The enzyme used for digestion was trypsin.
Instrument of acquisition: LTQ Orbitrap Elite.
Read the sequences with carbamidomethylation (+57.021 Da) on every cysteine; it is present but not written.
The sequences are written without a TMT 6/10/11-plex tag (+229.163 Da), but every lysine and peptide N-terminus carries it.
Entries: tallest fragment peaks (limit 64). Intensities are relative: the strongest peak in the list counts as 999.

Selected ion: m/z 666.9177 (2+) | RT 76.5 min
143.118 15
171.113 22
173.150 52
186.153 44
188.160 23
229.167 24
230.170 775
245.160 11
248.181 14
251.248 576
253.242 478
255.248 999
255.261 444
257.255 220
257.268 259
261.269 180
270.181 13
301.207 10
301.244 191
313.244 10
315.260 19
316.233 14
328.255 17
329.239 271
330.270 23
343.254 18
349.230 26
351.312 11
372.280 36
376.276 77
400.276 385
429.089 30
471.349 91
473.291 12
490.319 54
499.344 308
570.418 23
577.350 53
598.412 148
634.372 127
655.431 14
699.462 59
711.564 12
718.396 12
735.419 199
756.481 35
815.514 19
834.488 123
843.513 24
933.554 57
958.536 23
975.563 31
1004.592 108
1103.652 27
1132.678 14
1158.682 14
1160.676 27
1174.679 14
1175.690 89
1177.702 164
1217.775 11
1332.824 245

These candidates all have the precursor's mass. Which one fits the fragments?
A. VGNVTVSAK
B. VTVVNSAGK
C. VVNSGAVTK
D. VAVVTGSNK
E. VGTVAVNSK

Option D, VAVVTGSNK. Match counts for b and y ions: 3 for A, 3 for B, 3 for C, 15 for D and 5 for E.

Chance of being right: 99%
Peak assignments: whole tag = 230.170, internal AVV = 270.181, a1 = 301.244, b1 = 329.239, a2 = 372.280, y1 = 376.276, b2 = 400.276, a3 = 471.349, y2-NH3 = 473.291, y2 = 490.319, b3 = 499.344, a4 = 570.418, y3 = 577.350, b4 = 598.412, y4 = 634.372, b5 = 699.462, y5-NH3 = 718.396, y5 = 735.419, b6 = 756.481, a7 = 815.514, y6 = 834.488, b7 = 843.513, y7 = 933.554, y8 = 1004.592, p = 1332.824